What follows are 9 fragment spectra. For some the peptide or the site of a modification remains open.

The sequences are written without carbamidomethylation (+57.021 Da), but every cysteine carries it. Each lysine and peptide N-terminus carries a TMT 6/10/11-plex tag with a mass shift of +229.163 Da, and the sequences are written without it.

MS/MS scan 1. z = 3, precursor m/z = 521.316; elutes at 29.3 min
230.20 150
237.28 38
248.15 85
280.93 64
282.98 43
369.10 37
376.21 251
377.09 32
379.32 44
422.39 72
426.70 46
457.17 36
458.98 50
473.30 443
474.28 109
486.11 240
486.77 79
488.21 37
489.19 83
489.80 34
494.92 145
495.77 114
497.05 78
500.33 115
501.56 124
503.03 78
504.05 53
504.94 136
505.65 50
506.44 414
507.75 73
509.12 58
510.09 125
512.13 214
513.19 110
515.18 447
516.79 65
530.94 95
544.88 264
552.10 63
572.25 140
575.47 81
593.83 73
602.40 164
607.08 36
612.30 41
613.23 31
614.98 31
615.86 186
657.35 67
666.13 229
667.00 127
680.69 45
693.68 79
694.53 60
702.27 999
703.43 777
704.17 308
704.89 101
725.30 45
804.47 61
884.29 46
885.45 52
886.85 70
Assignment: TQIMTGARPK isolated at M+1
Posterior probability: 99%
Modified residues: only the fixed ones
Chemical formula: C62[13C]8H123N17[15N]2O18S
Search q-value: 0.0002
From protein: G-protein coupled receptor-associated sorting protein 1 (Gprasp1, Q5U4C1)
Location: 42-51
Residues the ladder does not order: M4-T5, G6-R8
Assignments: 230.20 (b2^2), 376.21 (y1), 377.09 (y1 isotope), 379.32 (y5^2), 473.30 (y2), 474.28 (y2 isotope), 515.18 (precursor-H2O^3), 544.88 (b8^2), 572.25 (b3), 615.86 (y9^2), 804.47 (b5)

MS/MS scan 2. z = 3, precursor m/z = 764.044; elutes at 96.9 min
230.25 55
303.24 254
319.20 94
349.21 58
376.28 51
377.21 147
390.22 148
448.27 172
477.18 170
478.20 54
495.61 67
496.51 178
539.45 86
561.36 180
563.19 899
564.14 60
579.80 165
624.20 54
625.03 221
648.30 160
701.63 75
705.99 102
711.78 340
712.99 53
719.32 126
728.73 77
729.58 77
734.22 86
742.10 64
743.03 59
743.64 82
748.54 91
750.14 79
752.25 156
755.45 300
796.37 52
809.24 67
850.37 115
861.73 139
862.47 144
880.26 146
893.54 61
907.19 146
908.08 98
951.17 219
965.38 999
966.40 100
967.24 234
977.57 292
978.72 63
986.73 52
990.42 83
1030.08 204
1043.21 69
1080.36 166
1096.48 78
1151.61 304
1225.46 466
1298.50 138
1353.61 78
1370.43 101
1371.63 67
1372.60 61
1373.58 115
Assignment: TAFNNNVSVAYECLSASGR isolated at M+1
Posterior probability: 90%
Modified residues: only the fixed ones
Chemical formula: C94[13C]4H154N27[15N]O33S
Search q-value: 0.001
From protein: Tubulin polyglutamylase complex subunit 1 (Tpgs1, Q99MS8)
Location: 126-144
Residues the ladder does not order: T1-V7, V9-A10, E12-C13, S17-R19
Assignments: 303.24 (a1), 319.20 (y3), 390.22 (y4), 477.18 (y5), 478.20 (y5 isotope), 539.45 (b8^2), 579.80 (b9-H2O^2), 624.20 (b10^2), 705.99 (b11^2), 850.37 (b13^2), 907.19 (b14^2), 990.42 (b7), 1096.48 (y10-NH3)

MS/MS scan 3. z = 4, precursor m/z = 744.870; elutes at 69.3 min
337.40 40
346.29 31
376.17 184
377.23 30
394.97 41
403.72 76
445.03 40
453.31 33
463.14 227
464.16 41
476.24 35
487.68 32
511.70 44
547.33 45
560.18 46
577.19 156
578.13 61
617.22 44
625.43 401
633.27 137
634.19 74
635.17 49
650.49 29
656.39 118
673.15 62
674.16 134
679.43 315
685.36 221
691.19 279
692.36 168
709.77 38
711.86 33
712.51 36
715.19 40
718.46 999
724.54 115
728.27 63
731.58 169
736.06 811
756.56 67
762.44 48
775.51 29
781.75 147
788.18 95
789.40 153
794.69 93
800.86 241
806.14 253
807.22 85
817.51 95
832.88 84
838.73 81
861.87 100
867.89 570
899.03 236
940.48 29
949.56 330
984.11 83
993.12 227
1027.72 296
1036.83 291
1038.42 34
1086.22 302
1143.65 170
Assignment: TLTENYAARPDGDYTSSVN[+0.9840]GGNSK
Posterior probability: 85%
Competing matches: TLTENYAARPDGDYTSSVNGGN[+0.9840]SK (10%)
Same sequence; the site is what is uncertain.
Modified residues: deamidation on N19
Chemical formula: C120[13C]8H200N32[15N]2O47
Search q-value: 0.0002
From protein: Zinc finger C2HC domain-containing protein 1A (Zc2hc1a, Q8BJH1)
Location: 262-285
Residues the ladder does not order: T1-N5, Y6-R9, P10-D13
Assignments under the best match: 376.17 (y1), 377.23 (y1 isotope), 403.72 (y6^2), 463.14 (y2), 464.16 (y2 isotope), 560.18 (y3-NH3), 577.19 (y3), 578.13 (y3 isotope), 617.22 (y4-NH3), 625.43 (b9^2), 674.16 (b4 or y5-NH3), 691.19 (y5), 788.18 (b5), 806.14 (y6), 807.22 (y6 isotope), 817.51 (b13^2), 899.03 (b14^2), 949.56 (b15^2), 993.12 (b16^2), 1036.83 (b17^2), 1086.22 (b18^2), 1143.65 (b19^2)

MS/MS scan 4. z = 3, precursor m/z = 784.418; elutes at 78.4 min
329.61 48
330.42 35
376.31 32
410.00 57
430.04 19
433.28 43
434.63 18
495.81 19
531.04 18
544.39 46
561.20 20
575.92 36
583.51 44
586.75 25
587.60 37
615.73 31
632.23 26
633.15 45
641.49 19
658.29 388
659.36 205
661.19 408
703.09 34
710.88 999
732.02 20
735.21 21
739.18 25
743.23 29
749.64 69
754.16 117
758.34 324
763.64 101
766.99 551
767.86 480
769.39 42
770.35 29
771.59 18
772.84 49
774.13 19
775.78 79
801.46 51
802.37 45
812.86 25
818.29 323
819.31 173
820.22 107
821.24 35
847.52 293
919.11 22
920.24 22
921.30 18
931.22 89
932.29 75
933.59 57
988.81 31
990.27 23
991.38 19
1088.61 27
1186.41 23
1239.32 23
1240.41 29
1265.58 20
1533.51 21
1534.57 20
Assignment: TCETVVACLGVLCPQGK isolated at M+1
Posterior probability: 99%
Modified residues: only the fixed ones
Chemical formula: C94[13C]8H174N24[15N]2O30S3
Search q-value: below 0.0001
From protein: Protocadherin Fat 4 (Fat4, Q2PZL6)
Location: 4462-4478
Residues the ladder does not order: T1-A7
Assignments: 329.61 (y4^2), 376.31 (y1), 433.28 (y2), 561.20 (y3), 575.92 (b8^2), 632.23 (b9^2), 658.29 (y4), 659.36 (y4 isotope), 661.19 (b10^2), 703.09 (b4-H2O), 758.34 (b12-H2O^2 or b12-NH3^2), 766.99 (b12^2), 818.29 (y5), 819.31 (y5 isotope), 931.22 (y6), 990.27 (b7)

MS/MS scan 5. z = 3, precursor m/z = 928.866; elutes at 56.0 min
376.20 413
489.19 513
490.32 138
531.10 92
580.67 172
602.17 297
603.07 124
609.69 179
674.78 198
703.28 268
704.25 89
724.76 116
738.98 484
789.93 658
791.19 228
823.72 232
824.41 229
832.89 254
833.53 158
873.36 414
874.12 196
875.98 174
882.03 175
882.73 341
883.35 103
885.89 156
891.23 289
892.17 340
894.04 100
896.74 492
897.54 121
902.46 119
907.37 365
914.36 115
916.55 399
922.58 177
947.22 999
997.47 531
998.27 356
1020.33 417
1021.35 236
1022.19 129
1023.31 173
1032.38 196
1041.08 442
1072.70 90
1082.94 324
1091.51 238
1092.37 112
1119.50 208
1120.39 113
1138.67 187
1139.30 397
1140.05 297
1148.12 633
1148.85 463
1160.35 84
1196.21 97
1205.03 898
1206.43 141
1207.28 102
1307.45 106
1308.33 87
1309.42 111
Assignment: KQTGSTVGMQTSVETSTLLK isolated at M+1
Posterior probability: 99%
Modified residues: only the fixed ones
Chemical formula: C111[13C]12H214N27[15N]3O39S
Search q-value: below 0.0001
From protein: Diphosphomevalonate decarboxylase (Mvd, Q99JF5)
Location: 208-227
Residues the ladder does not order: K1-G4, S5-T6, G8-M9
Assignments: 376.20 (y1), 489.19 (y2), 490.32 (y2 isotope), 531.10 (b6^2), 580.67 (b7^2), 602.17 (y3), 603.07 (y3 isotope), 674.78 (b9^2), 703.28 (y4), 704.25 (y4 isotope), 738.98 (b10^2), 789.93 (b11^2), 823.72 (b12-H2O^2), 832.89 (b12^2), 873.36 (b4), 882.73 (b13^2), 891.23 (y6), 922.58 (precursor-H2O^3), 947.22 (b14^2), 997.47 (b15^2), 1020.33 (y7), 1021.35 (y7 isotope), 1041.08 (b16^2), 1091.51 (b17^2), 1119.50 (y8), 1120.39 (y8 isotope), 1148.12 (b18^2), 1160.35 (b7), 1205.03 (b19^2), 1206.43 (y9), 1207.28 (y9 isotope), 1307.45 (y10), 1308.33 (y10 isotope)

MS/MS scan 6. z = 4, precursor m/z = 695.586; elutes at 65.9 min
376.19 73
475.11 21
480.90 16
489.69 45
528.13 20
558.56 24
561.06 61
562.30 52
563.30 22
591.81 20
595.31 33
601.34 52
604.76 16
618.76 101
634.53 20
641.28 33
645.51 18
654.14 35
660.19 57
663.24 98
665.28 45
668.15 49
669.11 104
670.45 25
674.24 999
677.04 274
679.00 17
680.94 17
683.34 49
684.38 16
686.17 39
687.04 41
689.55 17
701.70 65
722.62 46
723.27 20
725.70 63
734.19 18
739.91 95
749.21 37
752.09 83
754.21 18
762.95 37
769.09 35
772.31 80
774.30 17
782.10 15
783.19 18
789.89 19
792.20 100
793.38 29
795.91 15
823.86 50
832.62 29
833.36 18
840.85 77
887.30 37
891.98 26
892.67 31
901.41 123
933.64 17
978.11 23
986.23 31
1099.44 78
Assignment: SCCDYALHVDITHWN[+0.9840]DSVK
Posterior probability: 98%
Modified residues: deamidation on N15
Chemical formula: C115[13C]8H185N29[15N]2O38S2
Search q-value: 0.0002
From protein: Dihydropyrimidinase-related protein 3 (Dpysl3, Q62188)
Location: 131-149
Residues the ladder does not order: S1-D4, Y5-A6, I11-H13, N15-D16
Assignments: 376.19 (y1), 475.11 (y2), 618.76 (b8^2), 663.24 (b14^3), 665.28 (y9^2), 668.15 (b9^2), 677.04 (y4 or y15^3), 725.70 (b10^2), 739.91 (b16^3), 752.09 (b4), 772.31 (y11^2), 792.20 (y5), 793.38 (y5 isotope), 840.85 (y12^2), 901.41 (b13^2), 986.23 (b6), 1099.44 (b7)

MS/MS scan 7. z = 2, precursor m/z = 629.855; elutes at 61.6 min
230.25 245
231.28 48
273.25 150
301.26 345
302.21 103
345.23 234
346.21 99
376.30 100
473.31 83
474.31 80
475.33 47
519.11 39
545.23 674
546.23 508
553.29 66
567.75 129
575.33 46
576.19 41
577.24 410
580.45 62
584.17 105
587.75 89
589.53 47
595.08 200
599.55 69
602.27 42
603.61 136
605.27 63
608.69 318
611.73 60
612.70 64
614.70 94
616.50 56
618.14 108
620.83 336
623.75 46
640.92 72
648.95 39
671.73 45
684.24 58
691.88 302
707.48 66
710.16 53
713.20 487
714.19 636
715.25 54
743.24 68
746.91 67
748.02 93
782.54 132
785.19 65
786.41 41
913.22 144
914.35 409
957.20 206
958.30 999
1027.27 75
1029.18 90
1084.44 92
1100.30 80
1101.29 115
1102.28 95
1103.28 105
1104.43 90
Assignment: APLSDAELGR isolated at M+1
Posterior probability: 95%
Modified residues: only the fixed ones
Chemical formula: C51[13C]4H93N14[15N]O18
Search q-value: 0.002
From protein: Proline rich 36 (Prr36, E9PV26)
Location: 1047-1056
Residues the ladder does not order: P2-D5, A6-E7, L8-R10
Assignments: 273.25 (y5^2 or a1), 301.26 (b1), 345.23 (y3), 545.23 (y5), 713.20 (b5), 913.22 (b7), 957.20 (y9)

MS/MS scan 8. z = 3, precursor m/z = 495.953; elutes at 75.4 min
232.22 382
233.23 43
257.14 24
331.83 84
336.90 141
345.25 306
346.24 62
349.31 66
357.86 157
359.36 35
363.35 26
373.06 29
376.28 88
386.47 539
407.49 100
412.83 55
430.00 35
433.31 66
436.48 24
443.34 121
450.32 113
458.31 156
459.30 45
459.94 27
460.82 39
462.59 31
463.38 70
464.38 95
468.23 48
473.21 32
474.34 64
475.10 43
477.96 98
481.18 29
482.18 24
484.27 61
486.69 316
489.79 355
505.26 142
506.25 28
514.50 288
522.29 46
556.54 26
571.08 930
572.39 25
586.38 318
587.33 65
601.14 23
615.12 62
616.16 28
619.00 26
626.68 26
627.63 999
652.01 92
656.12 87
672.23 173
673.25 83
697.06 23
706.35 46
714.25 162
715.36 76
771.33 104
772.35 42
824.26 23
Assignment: NQEAVQQLLGR isolated at M+1
Posterior probability: 99%
Modified residues: only the fixed ones
Chemical formula: C60[13C]4H110N19[15N]O20
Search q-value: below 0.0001
From protein: Spectrin beta chain (Sptbn2, Q68FG2)
Location: 1263-1273
Residues the ladder does not order: N1-A4
Assignments: 232.22 (y2), 336.90 (b4^2), 345.25 (y3), 357.86 (y6^2), 386.47 (b5^2), 407.49 (y7^2), 450.32 (b6^2), 458.31 (y4), 459.30 (y4 isotope), 489.79 (precursor-H2O^3), 505.26 (b7-H2O^2), 514.50 (b7^2), 571.08 (b8^2), 586.38 (y5), 587.33 (y5 isotope), 627.63 (b9^2), 656.12 (b10^2), 672.23 (b4), 673.25 (b4 isotope), 714.25 (y6), 715.36 (y6 isotope), 771.33 (b5), 772.35 (b5 isotope)

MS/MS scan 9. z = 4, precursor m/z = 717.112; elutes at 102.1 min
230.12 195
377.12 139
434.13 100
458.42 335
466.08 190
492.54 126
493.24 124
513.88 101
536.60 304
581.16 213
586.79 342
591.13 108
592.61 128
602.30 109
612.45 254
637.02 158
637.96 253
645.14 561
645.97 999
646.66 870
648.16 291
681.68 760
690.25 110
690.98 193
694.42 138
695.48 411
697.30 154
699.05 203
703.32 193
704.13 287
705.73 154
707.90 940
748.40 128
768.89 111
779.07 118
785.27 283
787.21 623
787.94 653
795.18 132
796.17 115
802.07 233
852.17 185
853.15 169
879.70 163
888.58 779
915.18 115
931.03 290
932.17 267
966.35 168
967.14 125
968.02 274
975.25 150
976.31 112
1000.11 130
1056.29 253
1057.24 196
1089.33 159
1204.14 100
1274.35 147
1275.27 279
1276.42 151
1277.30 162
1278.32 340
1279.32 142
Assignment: no confident match

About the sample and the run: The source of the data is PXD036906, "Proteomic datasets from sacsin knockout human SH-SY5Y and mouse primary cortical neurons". Derived from Mus musculus. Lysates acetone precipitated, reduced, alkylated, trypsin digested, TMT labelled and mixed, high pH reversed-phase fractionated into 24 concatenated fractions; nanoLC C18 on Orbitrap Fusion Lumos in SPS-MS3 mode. enzyme=trypsin. MS/MS fragmentation: CID. MS2 resolution: low (0.5 m/z tolerance).